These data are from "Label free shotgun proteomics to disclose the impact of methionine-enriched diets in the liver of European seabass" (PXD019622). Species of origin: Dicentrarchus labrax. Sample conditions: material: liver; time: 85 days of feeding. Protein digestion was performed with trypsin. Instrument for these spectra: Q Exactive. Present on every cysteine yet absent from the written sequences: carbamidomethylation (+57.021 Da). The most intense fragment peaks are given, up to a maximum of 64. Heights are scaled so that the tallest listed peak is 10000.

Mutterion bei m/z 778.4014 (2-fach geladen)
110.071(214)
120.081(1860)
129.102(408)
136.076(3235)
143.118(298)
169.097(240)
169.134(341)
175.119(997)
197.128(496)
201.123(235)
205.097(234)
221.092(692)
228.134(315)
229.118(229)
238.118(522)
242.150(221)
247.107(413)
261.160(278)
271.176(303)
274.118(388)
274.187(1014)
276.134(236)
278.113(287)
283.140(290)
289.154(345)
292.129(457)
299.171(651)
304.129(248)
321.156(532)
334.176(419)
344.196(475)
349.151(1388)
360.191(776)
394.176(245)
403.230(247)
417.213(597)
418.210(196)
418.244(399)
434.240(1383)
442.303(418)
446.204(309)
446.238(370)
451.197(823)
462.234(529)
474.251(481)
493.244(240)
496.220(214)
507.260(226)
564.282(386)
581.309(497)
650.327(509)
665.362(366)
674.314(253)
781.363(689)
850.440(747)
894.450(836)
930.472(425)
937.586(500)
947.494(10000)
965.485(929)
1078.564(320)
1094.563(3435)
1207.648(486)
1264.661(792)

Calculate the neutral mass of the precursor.
Result 1554.788 Da; calc: (m/z − 1.00728) × 2.

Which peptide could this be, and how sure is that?
* GAYGLFPANYVEVR (almost certain, 99%)

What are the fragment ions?
* 120.08 = imm. F
* 136.08 = imm. Y
* 169.10 = internal-PA
* 175.12 = y(1)+
* 201.12 = internal-VE-CO
* 221.09 = internal-YG
* 229.12 = internal-VE
* 261.16 = internal-LF
* 274.12 = b(3)-H2O+
* 274.19 = y(2)+
* 278.11 = internal-NY
* 283.14 = internal-PAN
* 292.13 = b(3)+
* 321.16 = a(4)+
* 334.18 = internal-YGL
* 349.15 = b(4)+
* 403.23 = y(3)+
* 417.21 = y(7)-NH3++
* 434.24 = a(5)+
* 446.20 = internal-PANY
* 462.23 = b(5)+
* 474.25 = y(8)++
* 665.36 = y(5)+
* 674.31 = internal-PANYVE
* 850.44 = y(7)+
* 930.47 = y(8)-NH3+
* 947.49 = y(8)+
* 1094.56 = y(9)+
* 1207.65 = y(10)+
* 1264.66 = y(11)+

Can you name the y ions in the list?
y1, y2, y3, y5, y7, y8, y9, y10 and y11.

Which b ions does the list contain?
b3, b4 and b5.